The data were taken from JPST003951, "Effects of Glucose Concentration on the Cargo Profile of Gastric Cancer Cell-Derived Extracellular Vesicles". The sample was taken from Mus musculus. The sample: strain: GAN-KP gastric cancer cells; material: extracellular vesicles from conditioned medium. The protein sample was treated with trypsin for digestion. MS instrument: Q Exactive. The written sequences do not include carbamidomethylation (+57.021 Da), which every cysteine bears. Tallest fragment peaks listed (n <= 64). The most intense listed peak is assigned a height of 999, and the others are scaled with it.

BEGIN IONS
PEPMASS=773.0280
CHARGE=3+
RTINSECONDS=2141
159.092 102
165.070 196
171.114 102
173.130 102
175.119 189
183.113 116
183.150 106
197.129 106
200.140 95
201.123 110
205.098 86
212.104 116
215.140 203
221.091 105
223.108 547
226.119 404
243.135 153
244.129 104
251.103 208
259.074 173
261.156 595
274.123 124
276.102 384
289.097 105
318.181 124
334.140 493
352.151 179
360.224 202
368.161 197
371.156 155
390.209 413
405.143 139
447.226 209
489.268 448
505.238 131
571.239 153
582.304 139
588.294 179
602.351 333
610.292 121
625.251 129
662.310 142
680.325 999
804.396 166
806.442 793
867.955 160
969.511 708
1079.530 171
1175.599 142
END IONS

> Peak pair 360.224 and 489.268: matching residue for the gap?
Here the gap is 129.044, a match for glutamate (E) with its residue mass of 129.043.

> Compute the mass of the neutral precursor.
From (m/z − 1.00728) × 3 we get 2316.062 Da.

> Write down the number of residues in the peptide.
Number of residues: 19.

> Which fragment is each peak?
y2+ 261.156, y3+ 360.224, y4+ 489.268, y5+ 602.351, y7+ 806.442, y8+ 969.511, b2+ 276.102, b3+ 405.143, b10++ 625.251, y2-NH3+ 244.129, b2-CH4SO+ 212.104, b2-NH3+ 259.074, internal GFL 318.181, internal YGF 368.161, internal GFLE 447.226

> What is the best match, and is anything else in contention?
M(ox)QEQKNEGCQVYGFLEVNK
ID confidence: 0.99

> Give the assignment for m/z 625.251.
m/z 625.251 is labelled b10++, which refers to the first 10 residues (MQEQKNEGCQ), charge 2+.

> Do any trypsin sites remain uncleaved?
missed=1; after K5.